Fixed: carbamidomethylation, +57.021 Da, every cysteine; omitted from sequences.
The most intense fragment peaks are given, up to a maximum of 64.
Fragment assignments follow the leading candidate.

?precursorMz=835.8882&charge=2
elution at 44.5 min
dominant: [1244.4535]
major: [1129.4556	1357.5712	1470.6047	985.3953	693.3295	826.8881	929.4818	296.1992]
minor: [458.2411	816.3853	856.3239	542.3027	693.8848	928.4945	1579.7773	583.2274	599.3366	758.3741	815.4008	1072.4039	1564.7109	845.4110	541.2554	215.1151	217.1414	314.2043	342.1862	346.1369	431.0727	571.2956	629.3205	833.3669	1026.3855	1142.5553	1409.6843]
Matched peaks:
y11: 1244.4535
y10: 1129.4556
y12: 1357.5712
y13: 1470.6047
y8: 985.3953
prec-18^2: 826.8881
b3-18: 296.1992
b6: 599.3366
b8: 815.4008
y9: 1072.4039
b3: 314.2043
Proposed sequence: VTLLDGSEYGCDVDK
Certainty: 90%
Calculated monoisotopic mass: 1669.7505 Da | Precursor error: +6.8 ppm | Share of listed intensity explained: 49% | Bonds covered: 7 of 14 | Precursor neutral mass: 1669.762 Da | Residues whose order the peaks leave open: V1-T2, Y9-K15

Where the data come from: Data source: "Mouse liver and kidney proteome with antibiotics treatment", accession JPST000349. The analysed material came from Mus musculus. Protease for the digest: trypsin. Measured on TripleTOF 5600.